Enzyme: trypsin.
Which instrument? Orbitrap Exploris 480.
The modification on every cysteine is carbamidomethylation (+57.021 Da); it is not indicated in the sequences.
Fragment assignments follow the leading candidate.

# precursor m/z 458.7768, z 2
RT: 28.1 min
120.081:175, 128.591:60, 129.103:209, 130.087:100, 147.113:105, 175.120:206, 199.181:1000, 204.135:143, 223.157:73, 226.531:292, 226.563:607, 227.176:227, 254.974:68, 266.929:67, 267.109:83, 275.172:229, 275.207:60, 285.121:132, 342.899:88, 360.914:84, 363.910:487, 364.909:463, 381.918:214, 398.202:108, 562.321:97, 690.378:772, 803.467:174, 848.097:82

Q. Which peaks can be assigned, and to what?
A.
y1 147.113
y2 204.135
y3 275.172
y6 562.321
y8 690.378
y9 803.467
b2 227.176
y1-H2O 129.103
y1-NH3 130.087
a2 199.181

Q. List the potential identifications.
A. IIGASSIAGK (0.99)

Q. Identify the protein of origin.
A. NAD-binding protein (FOMPIDRAFT_134876, S8EQW0, Fomitopsis schrenkii), residues 151 to 160.